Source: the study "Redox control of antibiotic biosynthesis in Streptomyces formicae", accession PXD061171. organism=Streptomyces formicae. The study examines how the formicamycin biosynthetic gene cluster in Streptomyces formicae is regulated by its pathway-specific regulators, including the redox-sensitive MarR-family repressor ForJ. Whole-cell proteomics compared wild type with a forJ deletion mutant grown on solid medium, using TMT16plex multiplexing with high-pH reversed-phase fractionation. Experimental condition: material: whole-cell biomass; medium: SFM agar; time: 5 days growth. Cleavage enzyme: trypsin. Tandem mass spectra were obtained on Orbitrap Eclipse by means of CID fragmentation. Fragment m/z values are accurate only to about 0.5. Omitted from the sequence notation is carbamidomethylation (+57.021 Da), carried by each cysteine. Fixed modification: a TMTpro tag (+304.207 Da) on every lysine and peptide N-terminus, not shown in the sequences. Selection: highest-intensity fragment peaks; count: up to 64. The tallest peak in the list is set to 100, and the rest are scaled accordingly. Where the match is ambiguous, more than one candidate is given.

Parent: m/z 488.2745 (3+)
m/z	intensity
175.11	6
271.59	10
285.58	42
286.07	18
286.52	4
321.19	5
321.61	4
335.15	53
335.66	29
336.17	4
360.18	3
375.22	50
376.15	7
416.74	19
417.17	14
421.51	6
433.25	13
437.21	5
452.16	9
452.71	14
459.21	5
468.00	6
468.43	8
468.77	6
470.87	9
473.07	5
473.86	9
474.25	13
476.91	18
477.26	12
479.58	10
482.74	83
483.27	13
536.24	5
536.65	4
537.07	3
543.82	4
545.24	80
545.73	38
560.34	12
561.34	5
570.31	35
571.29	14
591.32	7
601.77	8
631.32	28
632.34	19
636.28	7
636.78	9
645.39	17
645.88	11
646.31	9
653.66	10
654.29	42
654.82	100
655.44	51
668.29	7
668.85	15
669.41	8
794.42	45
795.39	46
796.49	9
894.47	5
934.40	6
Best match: QHVYATVNAR 0.99
PTMs: only the fixed ones | Chemical formula: C58[13C]7H104N18[15N]2O18 | Monoisotopic mass: 1461.8013 Da | Mass error: +0.3 ppm | Explained intensity: 26% | Bond coverage: 8 of 9 | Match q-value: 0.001 | Source protein: SIMPL domain-containing protein (KY5_1973c, A0A291Q5H4) | Position in protein: 219-228 | Protein's organism: Streptomyces formicae | Measured neutral mass: 1461.802 Da | Residues whose order the peaks leave open: N8-A9
Peak identities: 175.11 -> y1, 360.18 -> y3, 459.21 -> y4, 560.34 -> y5, 631.32 -> y6, 794.42 -> y7, 433.25 -> b1, 570.31 -> b2, 285.58 -> b2(2+), 669.41 -> b3, 335.15 -> b3(2+), 416.74 -> b4(2+), 452.71 -> b5(2+), 561.34 -> y5+i, 571.29 -> b2+i